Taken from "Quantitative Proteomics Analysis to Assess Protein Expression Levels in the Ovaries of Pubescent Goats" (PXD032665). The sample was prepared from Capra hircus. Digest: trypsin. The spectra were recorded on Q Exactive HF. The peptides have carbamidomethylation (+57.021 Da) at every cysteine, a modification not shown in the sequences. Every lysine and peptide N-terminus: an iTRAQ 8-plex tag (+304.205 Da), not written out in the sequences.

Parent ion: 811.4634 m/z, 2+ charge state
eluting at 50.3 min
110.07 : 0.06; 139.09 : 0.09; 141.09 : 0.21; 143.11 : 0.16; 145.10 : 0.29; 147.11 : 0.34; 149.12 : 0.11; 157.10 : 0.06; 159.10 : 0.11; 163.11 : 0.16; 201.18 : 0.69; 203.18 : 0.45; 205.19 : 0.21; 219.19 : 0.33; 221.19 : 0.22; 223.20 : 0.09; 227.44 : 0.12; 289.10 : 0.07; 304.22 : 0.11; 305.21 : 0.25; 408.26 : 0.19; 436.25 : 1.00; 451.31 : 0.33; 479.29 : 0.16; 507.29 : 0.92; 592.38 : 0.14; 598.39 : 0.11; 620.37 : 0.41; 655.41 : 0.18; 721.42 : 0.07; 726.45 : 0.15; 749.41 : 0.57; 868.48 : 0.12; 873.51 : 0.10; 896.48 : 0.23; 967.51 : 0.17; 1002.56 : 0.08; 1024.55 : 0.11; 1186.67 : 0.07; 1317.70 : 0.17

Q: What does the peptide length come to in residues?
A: 9 amino acid residues.

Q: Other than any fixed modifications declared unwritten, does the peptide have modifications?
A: No, none.

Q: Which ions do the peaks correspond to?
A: 451.31 y1 +K | 598.39 y2 +F | 655.41 y3 +G | 726.45 y4 +A | 873.51 y5 +F | 1002.56 y6 +E | 1186.67 y8 +AI | 436.25 b1 +M | 507.29 b2 +A | 620.37 b3 +I | 749.41 b4 +E | 896.48 b5 +F | 967.51 b6 +A | 1024.55 b7 +G | 408.26 a1 | 479.29 a2 | 592.38 a3 | 721.42 a4 | 868.48 a5

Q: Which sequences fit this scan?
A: MAIEFAGFK [0.99]

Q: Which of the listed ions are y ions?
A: y1, y2, y3, y4, y5, y6 and y8.